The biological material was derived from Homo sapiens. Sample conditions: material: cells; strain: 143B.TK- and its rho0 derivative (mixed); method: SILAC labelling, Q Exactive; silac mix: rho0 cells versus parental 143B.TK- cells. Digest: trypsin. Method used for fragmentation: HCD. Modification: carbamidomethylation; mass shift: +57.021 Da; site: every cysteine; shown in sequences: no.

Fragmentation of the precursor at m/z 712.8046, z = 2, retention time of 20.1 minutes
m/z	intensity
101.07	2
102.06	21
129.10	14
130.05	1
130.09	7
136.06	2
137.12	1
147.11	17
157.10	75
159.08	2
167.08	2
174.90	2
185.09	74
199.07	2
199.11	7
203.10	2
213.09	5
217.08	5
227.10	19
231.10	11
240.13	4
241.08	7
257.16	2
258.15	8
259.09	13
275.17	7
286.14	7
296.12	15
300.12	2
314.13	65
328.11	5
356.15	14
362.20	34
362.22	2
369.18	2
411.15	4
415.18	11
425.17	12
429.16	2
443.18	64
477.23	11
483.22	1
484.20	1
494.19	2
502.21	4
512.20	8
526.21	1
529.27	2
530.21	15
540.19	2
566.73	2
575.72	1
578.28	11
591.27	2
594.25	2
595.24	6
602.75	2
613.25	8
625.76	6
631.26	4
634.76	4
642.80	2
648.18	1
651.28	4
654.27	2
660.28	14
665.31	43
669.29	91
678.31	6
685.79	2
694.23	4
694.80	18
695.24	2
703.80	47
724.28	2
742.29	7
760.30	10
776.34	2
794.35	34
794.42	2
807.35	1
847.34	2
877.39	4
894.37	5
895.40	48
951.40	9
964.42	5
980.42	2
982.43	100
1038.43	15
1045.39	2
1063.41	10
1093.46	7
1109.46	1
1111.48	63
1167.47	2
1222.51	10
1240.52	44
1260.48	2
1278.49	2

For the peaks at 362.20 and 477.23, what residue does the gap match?
Observed difference: 115.03. Matching residue: aspartate (D). Residue mass: 115.03.

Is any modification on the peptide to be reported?
Nope.

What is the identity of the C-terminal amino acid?
Lysine, K.

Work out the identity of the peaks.
immonium Q 101.07 | immonium E 102.06 | y1-H2O 129.10 | y1-NH3 130.09 | y1 147.11 | a2 157.10 | b2-H2O 167.08 | b2 185.09 | internal ES-H2O 199.07 | internal PE-CO 199.11 | internal TE-CO 203.10 | internal TE-H2O 213.09 | internal ES 217.08 | internal PE 227.10 | internal TE 231.10 | internal EE-H2O 241.08 | y2-H2O 257.16 | y2-NH3 258.15 | internal EE 259.09 | y2 275.17 | a3 286.14 | b3-H2O 296.12 | b3 314.13 | internal PEE 356.15 | y3 362.20 | a4 415.18 | b4-H2O 425.17 | b4 443.18 | y4 477.23 | a5 502.21 | b5-H2O 512.20 | b5 530.21 | y5 578.28 | b6-H2O 613.25 | b6 631.26 | y12-H2O++ 660.28 | y6 665.31 | y12++ 669.29 | precursor-H2O++ 703.80 | b7-H2O 742.29 | b7 760.30 | y7-H2O 776.34 | y7 794.35 | b8 847.34 | y8-H2O 877.39 | y8 895.40 | y9-H2O 964.42 | y9 982.43 | b10-H2O 1045.39 | b10 1063.41 | y10-H2O 1093.46 | y10 1111.48 | y11-H2O 1222.51 | y11 1240.52 | b12-H2O 1260.48 | b12 1278.49

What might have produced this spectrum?
  SPEESTESTDSQK: near certain, 99%

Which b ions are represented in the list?
b2, b3, b4, b5, b6, b7, b8, b10 and b12.

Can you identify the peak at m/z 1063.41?
At m/z 1063.41 the ion is b10, which denotes the first 10 residues (SPEESTESTD), charge 1+.

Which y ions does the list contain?
y1, y2, y3, y4, y5, y6, y7, y8, y9, y10, y11 and y12.